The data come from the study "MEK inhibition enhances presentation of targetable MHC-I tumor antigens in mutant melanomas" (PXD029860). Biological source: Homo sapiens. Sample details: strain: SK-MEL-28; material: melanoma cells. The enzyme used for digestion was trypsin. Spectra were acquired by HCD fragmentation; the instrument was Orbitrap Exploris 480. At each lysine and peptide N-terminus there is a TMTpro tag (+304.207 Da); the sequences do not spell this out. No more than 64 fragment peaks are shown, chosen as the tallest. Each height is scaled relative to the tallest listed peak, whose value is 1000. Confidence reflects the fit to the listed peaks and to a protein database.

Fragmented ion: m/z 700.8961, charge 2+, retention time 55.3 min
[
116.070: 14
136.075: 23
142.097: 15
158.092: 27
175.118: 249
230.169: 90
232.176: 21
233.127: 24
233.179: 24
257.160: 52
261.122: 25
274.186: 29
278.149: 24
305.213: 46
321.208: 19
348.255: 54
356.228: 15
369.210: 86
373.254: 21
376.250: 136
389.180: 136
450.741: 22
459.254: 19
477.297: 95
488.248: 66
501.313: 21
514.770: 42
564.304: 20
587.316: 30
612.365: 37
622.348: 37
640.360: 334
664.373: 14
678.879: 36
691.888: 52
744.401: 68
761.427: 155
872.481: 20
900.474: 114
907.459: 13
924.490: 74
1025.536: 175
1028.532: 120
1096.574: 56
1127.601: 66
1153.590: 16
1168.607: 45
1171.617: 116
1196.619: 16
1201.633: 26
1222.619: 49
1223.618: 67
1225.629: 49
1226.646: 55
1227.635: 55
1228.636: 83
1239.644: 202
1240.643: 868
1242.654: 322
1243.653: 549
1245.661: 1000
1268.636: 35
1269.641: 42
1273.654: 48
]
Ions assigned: {"175.118": "y1", "274.186": "y2", "373.254": "y3", "501.313": "y4", "664.373": "y5", "761.427": "y6", "924.490": "y7", "1025.536": "y8", "376.250": "b1", "477.297": "b2", "640.360": "b3", "900.474": "b5", "1028.532": "b6", "1127.601": "b7", "158.092": "y1-NH3", "257.160": "y2-NH3", "356.228": "y3-NH3", "744.401": "y6-NH3", "907.459": "y7-NH3", "622.348": "b3-H2O", "348.255": "a1", "612.365": "a3", "872.481": "a5", "691.888": "precursor-H2O++", "389.180": "int. PYQ", "488.248": "int. PYQV", "587.316": "int. PYQVV", "136.075": "immonium Y", "305.213": "whole tag"}
Call: ATYPYQVVR (prob. 0.99)
Mods: only the fixed ones
Elemental formula: C59[13C]7H102N14[15N]2O17
Precursor error: -0.6 ppm
Explained intensity: 35%
Cleavages seen: 8 of 8
Organism: Homo sapiens
Neutral mass: 1399.778 Da
Order taken from the database: none